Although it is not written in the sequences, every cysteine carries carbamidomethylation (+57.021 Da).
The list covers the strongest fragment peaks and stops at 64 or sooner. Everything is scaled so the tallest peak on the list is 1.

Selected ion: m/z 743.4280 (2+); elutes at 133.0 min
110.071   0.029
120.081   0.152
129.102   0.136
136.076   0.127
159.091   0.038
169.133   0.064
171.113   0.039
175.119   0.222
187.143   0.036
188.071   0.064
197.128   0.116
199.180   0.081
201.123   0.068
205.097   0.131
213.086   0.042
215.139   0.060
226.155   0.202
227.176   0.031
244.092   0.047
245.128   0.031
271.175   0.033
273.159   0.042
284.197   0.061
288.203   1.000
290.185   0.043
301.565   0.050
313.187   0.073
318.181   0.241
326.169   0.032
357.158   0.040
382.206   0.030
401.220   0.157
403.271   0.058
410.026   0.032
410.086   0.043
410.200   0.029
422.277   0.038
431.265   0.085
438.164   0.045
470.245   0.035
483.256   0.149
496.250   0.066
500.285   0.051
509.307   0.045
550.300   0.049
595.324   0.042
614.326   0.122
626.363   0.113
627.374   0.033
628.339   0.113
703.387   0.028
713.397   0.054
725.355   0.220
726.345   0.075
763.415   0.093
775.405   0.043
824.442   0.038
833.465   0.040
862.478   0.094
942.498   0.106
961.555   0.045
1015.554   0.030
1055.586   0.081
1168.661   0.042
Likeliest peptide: FGILLTQSPKPVW, probability 0.99
Modified residues: none | Error: +1.6 ppm | Intensity explained: 26% | Bonds covered: 7 of 12 | Measured neutral mass: 1484.841 Da
Identified fragments:
ion	m/z
imm F	120.081
imm W	159.091
b2	205.097
int. GIL	284.197
a3	290.185
int. SPK	313.187
b3	318.181
y3	401.220
a4	403.271
int. PKPV	422.277
b4	431.265
y5	626.363
y6	713.397
y8	942.498
y9	1055.586
y10	1168.661

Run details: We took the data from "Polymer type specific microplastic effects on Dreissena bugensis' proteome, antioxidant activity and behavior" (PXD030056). Sample from Dreissena rostriformis bugensis. Experimental condition: material: digestive gland. Enzyme: trypsin. Mass spectrometer used: Q Exactive HF-X.